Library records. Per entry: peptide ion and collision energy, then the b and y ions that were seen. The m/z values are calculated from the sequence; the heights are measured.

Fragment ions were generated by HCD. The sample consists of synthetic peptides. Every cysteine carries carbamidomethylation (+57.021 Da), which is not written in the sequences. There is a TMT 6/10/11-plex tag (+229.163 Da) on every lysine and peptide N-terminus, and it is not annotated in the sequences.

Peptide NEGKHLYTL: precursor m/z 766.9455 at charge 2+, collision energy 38
1189.678=400 y8
1060.635=600 y7
1024.594=400 b5
887.535=500 b4
701.398=1100 b8^2+
650.874=4399 b7^2+
646.356=400 y5
569.343=6801 b6^2+
530.277=400 b3
512.801=9999 b5^2+
473.256=1700 b2
444.271=1300 b4^2+
396.213=200 y3
344.213=1200 b1
233.150=300 y2

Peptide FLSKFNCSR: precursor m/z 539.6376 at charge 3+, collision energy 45
1240.667=700 y8
1127.583=1200 y7
721.897=1100 b8^2+
683.293=3100 y5
678.381=300 b7^2+
620.837=1999 y8^2+
598.366=2900 b6^2+
577.355=3000 b3
564.295=1200 y7^2+
541.344=2900 b5^2+
536.225=2600 y4
520.779=400 y6^2+
490.323=4899 b2
467.810=8598 b4^2+
422.182=1500 y3
377.239=9901 b1
262.151=2600 y2
175.119=9999 y1

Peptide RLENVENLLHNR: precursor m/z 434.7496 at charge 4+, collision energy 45
1084.595=700 b7
970.552=1500 b6
841.509=800 b5
742.441=3701 b4
628.398=1200 b3
542.801=3300 b7^2+
539.305=2400 y4
499.355=400 b2
485.780=5200 b6^2+
426.221=6899 y3
421.258=1999 b5^2+
386.271=700 b1
371.724=9999 b4^2+
314.703=4699 b3^2+
289.162=3798 y2
213.614=2099 y3^2+
193.639=1300 b1^2+
175.119=9101 y1

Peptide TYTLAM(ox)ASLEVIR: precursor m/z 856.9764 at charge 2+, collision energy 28
1425.750=900 b11
1326.681=2099 b10
1219.672=1800 y11
1118.624=1899 y10
1084.555=1000 b8
1005.540=3501 y9
997.523=1700 b7
934.503=1899 y8
926.485=1500 b6
787.467=3501 y7
779.450=5800 b5
716.430=1700 y6
708.413=6801 b4
629.398=2900 y5
595.329=5297 b3
516.314=800 y4
494.281=6498 b2
387.271=6098 y3
331.218=8998 b1
288.203=1100 y2
175.119=9999 y1

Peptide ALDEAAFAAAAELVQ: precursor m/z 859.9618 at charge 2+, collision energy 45
1160.615=100 b10
1089.578=300 b9
1018.541=600 b8
947.504=1600 b7
919.488=300 y9
800.435=9999 b6
729.398=3601 b5
658.361=1800 b4
529.318=1300 b3
414.291=400 b2
301.207=600 b1
246.145=400 y2
147.076=1200 y1

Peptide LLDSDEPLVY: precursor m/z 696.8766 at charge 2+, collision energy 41
1112.604=500 b8
999.520=1000 b7
902.467=9999 b6
773.424=7001 b5
658.397=800 b4
571.365=2600 b3
456.338=1100 b2
343.254=1000 b1
281.150=400 y2
182.081=500 y1

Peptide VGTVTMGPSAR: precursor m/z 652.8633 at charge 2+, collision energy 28
1130.608=1300 b10
1059.571=800 b9
976.488=6298 y10
919.467=700 y9
875.486=3200 b7
818.464=3501 b6
719.350=2300 y7
687.424=4099 b5
618.303=1100 y6
586.376=3200 b4
487.308=1700 b3
487.262=900 y5
430.241=700 y4
386.260=2400 b2
329.239=9999 b1
246.156=600 y2
175.119=7099 y1

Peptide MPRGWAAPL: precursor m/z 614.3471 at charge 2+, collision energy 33
999.540=254 b7
928.502=56 b6
867.484=159 y8
857.465=8 b5
614.330=9999 y6
557.308=40 y5
548.800=119 b8^2+
500.273=334 b7^2+
464.755=111 b6^2+
429.236=24 b5^2+
361.211=143 b1
336.197=16 b4^2+
300.192=71 y3
229.155=794 y2
132.102=8 y1

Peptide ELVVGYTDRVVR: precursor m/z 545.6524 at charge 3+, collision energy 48
908.495=300 y7
727.455=900 b5
670.434=800 b4
638.872=100 y11^2+
631.851=200 b9^2+
582.330=100 y10^2+
571.365=4399 b3
532.796=200 y9^2+
529.357=500 y4
483.262=200 y8^2+
472.297=9599 b2
373.256=2199 y3
359.213=9999 b1
322.696=300 y5^2+
274.187=1300 y2
265.182=2400 y4^2+
175.119=6699 y1

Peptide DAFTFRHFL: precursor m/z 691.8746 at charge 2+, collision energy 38
1038.552=9423 y8
967.520=3076 b6
820.446=1346 y6
811.419=3845 b5
719.399=1346 y5
664.350=6347 b4
626.327=2307 b8^2+
572.330=1153 y4
563.303=5771 b3
552.793=3462 b7^2+
484.261=9999 y7^2+
416.229=9999 y3
345.197=9809 b1
279.170=1922 y2

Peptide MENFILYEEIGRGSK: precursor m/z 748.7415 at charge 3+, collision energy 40
1640.921=300 y12
1493.853=700 y11
1398.681=600 b9
1380.768=2700 y10
1269.639=900 b8
1267.684=2400 y9
1140.596=600 b7
1104.621=1200 y8
977.533=4399 b6
975.578=1100 y7
942.507=1100 y14^2+
877.986=900 y13^2+
864.449=6899 b5
862.948=400 b12^2+
846.536=1000 y6
820.964=600 y12^2+
751.365=9999 b4
747.430=800 y11^2+
733.452=900 y5
690.888=1000 y10^2+
634.346=900 y9^2+
604.296=7099 b3
552.814=200 y8^2+
520.329=4699 y3
490.253=3601 b2
488.293=1899 y7^2+
463.308=1300 y2
423.772=2700 y6^2+
376.276=6000 y1
367.230=600 y5^2+
361.211=3200 b1

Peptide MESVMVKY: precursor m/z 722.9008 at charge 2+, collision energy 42
1084.591=1200 y7
955.548=1800 y6
906.463=4199 b6
868.516=1600 y5
807.394=9599 b5
769.448=3899 y4
676.354=9999 b4
638.407=3200 y3
632.364=500 b7^2+
577.285=8900 b3
539.339=5297 y2
490.253=6098 b2
361.211=3999 b1
182.081=900 y1

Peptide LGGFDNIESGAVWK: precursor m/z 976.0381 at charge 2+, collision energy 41
1608.822=100 y13
1389.721=400 b12
1347.711=100 y10
1290.653=1400 b11
1232.684=400 y9
1219.616=1600 b10
1162.594=700 b9
1118.641=300 y8
1075.562=1700 b8
1005.557=900 y7
946.520=1800 b7
876.514=1600 y6
833.435=7299 b6
789.482=1100 y5
732.461=800 y4
719.393=8598 b5
661.423=2199 y3
604.366=1800 b4
562.355=9101 y2
457.297=3798 b3
400.276=3601 b2
376.276=9999 y1
343.254=6401 b1